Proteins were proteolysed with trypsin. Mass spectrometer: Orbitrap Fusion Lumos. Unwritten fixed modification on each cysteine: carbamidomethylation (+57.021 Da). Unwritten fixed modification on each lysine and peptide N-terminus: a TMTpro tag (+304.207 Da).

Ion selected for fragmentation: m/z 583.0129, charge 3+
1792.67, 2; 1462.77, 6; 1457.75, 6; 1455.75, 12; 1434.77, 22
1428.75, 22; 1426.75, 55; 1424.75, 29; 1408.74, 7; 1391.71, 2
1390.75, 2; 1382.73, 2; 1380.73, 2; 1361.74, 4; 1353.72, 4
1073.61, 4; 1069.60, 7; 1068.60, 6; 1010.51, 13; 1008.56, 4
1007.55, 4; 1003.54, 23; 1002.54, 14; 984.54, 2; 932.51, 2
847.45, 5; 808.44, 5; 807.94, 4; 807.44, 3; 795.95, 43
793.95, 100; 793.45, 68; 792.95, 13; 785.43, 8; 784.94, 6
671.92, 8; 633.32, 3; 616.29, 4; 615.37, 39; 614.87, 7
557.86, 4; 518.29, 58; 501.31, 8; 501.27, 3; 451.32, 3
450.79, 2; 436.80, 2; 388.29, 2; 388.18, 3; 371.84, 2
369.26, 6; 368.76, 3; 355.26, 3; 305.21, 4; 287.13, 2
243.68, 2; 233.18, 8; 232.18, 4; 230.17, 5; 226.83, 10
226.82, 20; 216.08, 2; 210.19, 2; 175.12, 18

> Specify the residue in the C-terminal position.
Arginine, R.

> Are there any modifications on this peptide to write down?
Modifications to report: none.

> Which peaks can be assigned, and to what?
y1 +R = 175.12, y4 +LTE = 518.29, y5 +D = 633.32, y7 +TI = 847.45, y8 +Y = 1010.51, b1²⁺ +K = 369.26, b2²⁺ +Y = 450.79, b3²⁺ +T = 501.31, b4²⁺ +I = 557.86, b5²⁺ +D = 615.37, b6²⁺ +L = 671.92, y2-NH3 = 287.13, y3-NH3 = 388.18, y4-NH3 = 501.27, y5-NH3 = 616.29, tag ion = 305.21

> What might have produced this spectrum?
KYTIDLTER
Certainty: very strong, 99%

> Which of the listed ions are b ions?
b1, b2, b3, b4, b5 and b6.

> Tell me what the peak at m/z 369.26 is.
m/z 369.26 = b1²⁺; the first residue (K), charge 2+.

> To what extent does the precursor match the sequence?
Theoretical m/z = 583.0130, thus error = -0.2 ppm.

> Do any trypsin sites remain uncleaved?
1, after K1.